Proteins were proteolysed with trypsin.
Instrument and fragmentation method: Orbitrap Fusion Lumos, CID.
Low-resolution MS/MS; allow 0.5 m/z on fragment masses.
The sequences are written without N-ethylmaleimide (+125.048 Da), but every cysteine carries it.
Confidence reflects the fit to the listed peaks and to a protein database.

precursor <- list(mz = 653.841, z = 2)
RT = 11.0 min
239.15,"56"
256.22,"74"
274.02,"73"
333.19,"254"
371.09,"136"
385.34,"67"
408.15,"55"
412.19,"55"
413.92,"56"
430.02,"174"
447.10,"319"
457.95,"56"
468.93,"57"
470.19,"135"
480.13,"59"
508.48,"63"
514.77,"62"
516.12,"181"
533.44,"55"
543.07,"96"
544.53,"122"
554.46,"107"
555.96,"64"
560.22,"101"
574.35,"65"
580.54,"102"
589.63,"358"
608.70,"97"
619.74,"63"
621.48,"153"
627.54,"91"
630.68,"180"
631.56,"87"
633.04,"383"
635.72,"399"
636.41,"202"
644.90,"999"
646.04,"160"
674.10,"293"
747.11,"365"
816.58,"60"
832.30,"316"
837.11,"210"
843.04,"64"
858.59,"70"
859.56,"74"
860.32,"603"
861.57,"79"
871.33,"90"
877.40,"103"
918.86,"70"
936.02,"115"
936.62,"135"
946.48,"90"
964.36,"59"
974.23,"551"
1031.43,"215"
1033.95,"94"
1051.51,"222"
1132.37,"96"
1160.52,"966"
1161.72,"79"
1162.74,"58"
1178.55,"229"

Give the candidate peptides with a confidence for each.
VRDVYNINGEK
Probability correct: 99%

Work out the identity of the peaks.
{"y3": 333.19, "y4": 447.10, "y5": 560.22, "y6": 674.10, "y7": 837.11, "y8 2+": 468.93, "y9": 1051.51, "b2": 256.22, "b3": 371.09, "b4": 470.19, "b5": 633.04, "b6": 747.11, "b7": 860.32, "b8": 974.23, "b9": 1031.43, "b9 2+": 516.12, "b10": 1160.52, "y4-NH3": 430.02, "b2-NH3": 239.15, "p-H2O 2+": 644.90}